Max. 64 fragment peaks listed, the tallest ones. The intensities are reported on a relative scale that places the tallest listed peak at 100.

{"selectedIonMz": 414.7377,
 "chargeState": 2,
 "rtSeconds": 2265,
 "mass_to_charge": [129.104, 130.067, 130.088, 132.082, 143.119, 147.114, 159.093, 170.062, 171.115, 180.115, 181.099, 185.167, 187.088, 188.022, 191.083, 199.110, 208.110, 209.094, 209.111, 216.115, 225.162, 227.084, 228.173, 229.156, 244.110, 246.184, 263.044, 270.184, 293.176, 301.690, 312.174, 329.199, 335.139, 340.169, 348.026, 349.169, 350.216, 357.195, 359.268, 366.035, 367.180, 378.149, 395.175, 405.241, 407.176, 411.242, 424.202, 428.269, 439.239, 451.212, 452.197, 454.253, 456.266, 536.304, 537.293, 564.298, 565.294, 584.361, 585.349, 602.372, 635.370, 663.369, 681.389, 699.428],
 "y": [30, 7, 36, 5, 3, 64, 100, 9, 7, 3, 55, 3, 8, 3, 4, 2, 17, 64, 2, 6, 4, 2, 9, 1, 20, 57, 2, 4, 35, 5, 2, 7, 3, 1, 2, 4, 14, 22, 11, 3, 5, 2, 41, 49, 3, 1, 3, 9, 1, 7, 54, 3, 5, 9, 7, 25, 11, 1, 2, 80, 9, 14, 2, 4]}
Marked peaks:
y(1)+ +K: 147.114
y(2)+ +V: 246.184
y(3)+ +L: 359.268
y(5)+ +WG: 602.372
y(5)++: 301.690
y(6)+ +P: 699.428
y(6)++: 350.216
y(1)-H2O+: 129.104
y(1)-NH3+: 130.088
y(2)-H2O+: 228.173
y(2)-NH3+: 229.156
y(5)-NH3+: 585.349
y(5)-NH3++: 293.176
b(2)-H2O+: 209.094
b(3)-H2O+: 395.175
b(4)-H2O+: 452.197
a(2)+: 199.110
internal GL-CO: 143.119
internal GL: 171.115
internal WG-CO: 216.115
internal WG: 244.110
internal GLV: 270.184
internal WGL: 357.195
internal WGLV: 456.266
immonium W: 159.093
Call: Q[Deamidated]PWGLVK
Certainty: fairly high, 85%
Close rivals: QPWGLVK isolated at M+1 [very low, 15%]
Mods: deamidation on Q1
Elemental formula: C40H61N9O10
Bond coverage: 5 of 6

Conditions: Taxonomy: Homo sapiens. Peptides were generated by digestion with trypsin. The data were collected using HCD fragmentation.